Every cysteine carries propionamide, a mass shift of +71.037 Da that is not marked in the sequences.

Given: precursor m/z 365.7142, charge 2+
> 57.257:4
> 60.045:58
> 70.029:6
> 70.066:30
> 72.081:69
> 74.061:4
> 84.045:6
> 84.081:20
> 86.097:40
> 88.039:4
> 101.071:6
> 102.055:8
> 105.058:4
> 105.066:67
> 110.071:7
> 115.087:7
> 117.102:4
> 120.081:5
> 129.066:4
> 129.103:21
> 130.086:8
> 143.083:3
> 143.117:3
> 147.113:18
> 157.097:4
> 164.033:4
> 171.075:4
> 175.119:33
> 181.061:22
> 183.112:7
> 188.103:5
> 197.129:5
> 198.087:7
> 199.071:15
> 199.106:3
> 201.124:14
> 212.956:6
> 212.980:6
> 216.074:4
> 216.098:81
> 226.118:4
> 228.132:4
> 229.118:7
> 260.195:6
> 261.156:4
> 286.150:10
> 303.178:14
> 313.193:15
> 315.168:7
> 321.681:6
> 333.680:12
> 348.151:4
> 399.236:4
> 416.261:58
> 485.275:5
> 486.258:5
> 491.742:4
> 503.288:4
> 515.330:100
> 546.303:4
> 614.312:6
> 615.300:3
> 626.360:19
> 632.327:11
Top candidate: SGAVLQR 0.80
Measured neutral mass: 729.414 Da
Interpreted peaks: 60.045 (a1), 72.081 (imm. V), 84.045 (imm. Q-NH3), 86.097 (imm. L/I), 101.071 (imm. Q), 129.066 (internal GA), 175.119 (y1), 188.103 (a3), 198.087 (b3-H2O), 216.098 (b3), 228.132 (internal GAV), 286.150 (y2-NH3), 303.178 (y2), 315.168 (b4), 399.236 (y3-NH3), 416.261 (y3), 515.330 (y4), 626.360 (y6-NH3)

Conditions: Taxon: Bos taurus. Sample conditions: strain: German Holstein; material: kidney cortex and medulla; medium: total mixed ration, 15% crude protein. The peptides come from proteins digested with trypsin. Acquired on Q Exactive HF.